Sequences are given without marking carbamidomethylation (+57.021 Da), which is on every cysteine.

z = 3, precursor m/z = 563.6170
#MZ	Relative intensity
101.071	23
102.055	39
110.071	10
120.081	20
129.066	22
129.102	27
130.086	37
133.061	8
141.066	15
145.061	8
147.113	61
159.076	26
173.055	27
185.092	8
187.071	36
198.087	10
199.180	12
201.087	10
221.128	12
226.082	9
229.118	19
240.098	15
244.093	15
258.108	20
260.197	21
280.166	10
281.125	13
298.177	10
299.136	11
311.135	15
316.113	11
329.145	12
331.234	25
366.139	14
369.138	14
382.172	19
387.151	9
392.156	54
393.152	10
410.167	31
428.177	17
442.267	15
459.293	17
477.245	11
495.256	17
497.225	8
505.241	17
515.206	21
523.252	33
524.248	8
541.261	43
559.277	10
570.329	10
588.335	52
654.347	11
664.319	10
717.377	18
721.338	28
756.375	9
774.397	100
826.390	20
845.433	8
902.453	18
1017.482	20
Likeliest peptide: ENTTIIDGAGEEQAIK
Confidence in the match: 0.99
Chemical formula: C70H117N19O29 | Theoretical neutral mass: 1687.8265 Da | Bonds covered: 12 of 15 | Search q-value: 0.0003 | Observed mass: 1687.829 Da
Marked peaks:
774.397	y7
147.113	y1
588.335	y5
541.261	b5-H2O
102.055	a1
130.086	y1-NH3
187.071	internal-GE
173.055	internal-DG
129.102	y1-H2O
159.076	internal-GE-CO
331.234	y3
101.071	imm. Q
129.066	internal-GA
260.197	y2
826.390	b8-H2O
258.108	internal-EQ
1017.482	y10
229.118	internal-ID
902.453	y9
717.377	y6
428.177	b4-H2O
459.293	y4
442.267	y4-NH3
311.135	internal-EQA-H2O
244.093	b2
240.098	internal-EQ-H2O
369.138	internal-EEQ-H2O
329.145	internal-EQA
316.113	internal-GEE
654.347	b6-H2O
559.277	b5
570.329	y5-H2O
387.151	internal-EEQ
226.082	b2-H2O
845.433	y8
145.061	internal-DG-CO

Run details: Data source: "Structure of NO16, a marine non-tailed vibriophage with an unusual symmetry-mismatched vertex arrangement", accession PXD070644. Organisms in this study: Vibrio anguillarum and Elsinorevirus NO16. Recorded for this sample: material: SDS-PAGE gel band (60 kDa) of purified phage preparation; extract: in-gel trypsin digestion. For digestion, trypsin was used. Acquired on Orbitrap Exploris 240 with HCD.